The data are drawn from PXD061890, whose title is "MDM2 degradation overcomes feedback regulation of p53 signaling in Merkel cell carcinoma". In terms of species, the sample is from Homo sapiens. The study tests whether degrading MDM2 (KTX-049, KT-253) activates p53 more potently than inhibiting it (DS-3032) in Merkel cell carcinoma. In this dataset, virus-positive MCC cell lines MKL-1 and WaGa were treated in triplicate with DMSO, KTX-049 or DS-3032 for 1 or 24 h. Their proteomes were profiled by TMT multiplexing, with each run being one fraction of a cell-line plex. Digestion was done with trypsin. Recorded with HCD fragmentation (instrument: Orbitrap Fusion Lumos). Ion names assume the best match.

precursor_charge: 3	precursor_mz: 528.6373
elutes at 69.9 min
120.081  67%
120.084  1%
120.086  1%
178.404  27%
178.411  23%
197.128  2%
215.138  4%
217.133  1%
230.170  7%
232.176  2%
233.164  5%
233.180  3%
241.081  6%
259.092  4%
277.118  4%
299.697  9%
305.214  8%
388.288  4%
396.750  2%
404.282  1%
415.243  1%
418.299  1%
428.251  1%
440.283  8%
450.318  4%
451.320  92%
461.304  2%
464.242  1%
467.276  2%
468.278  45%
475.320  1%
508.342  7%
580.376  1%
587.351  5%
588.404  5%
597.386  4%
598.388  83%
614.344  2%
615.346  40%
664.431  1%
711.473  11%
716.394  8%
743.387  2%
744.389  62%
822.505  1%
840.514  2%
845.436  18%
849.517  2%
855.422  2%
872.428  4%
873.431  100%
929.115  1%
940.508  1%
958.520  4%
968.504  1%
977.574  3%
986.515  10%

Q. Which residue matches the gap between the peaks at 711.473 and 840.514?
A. Observed difference: 129.041. Matching residue: glutamate (E). Residue mass: 129.043.

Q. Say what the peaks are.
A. 451.320 is y1, 598.388 is y2, 299.697 is y2²⁺, 711.473 is y3, 840.514 is y4, 468.278 is b1, 615.346 is b2, 744.389 is b3, 873.431 is b4, 986.515 is b5, 580.376 is y2-H2O, 822.505 is y4-H2O, 855.422 is b4-H2O, 968.504 is b5-H2O, 440.283 is a1, 587.351 is a2, 716.394 is a3, 845.436 is a4, 958.520 is a5, 241.081 is internal-EE-H2O, 259.092 is internal-EE, 277.118 is internal-FE, 120.081 is imm. F, 305.214 is cleaved tag

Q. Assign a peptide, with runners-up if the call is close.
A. [TMTpro]-YFEELFK[TMTpro]
Confidence in the match: very strong, 99%
Other possibilities: none

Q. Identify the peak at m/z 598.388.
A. m/z 598.388 is labelled y2, which refers to the last 2 residues (FK), charge 1+.

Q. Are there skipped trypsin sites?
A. Zero missed sites.

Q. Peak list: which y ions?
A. y1, y2, y3 and y4.